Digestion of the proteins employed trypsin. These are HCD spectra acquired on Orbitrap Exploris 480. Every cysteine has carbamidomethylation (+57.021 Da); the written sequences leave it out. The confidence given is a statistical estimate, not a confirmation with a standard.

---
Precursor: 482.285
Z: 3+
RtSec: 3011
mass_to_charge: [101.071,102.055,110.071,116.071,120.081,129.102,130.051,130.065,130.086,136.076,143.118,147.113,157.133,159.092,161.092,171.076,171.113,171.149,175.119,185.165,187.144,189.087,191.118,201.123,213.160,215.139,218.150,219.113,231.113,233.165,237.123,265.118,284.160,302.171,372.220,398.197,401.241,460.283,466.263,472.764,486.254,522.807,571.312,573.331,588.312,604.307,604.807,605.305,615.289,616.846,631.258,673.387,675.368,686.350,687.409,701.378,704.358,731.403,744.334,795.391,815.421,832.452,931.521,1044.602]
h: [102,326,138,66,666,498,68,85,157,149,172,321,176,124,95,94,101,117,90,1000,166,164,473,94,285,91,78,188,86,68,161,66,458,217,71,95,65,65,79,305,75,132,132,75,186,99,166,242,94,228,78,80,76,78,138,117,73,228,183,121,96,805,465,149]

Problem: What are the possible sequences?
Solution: VLSTLVTNDNLKK (99%)

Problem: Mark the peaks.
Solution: 129.10 = y(1)-H2O | 130.09 = y(1)-NH3 | 147.11 = y(1) | 185.17 = a(2) | 213.16 = b(2) | 284.16 = internal LST-H2O | 302.17 = internal LST | 401.24 = b(4) | 466.26 = y(8)++ | 522.81 = y(9)++ | 573.33 = y(10)++ | 616.85 = y(11)++ | 673.39 = y(12)++ | 731.40 = y(6) | 815.42 = y(7)-NH3 | 832.45 = y(7) | 931.52 = y(8) | 1044.60 = y(9)

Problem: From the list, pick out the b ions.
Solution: b2 and b4.

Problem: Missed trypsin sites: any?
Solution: The peptide has 1, after K12.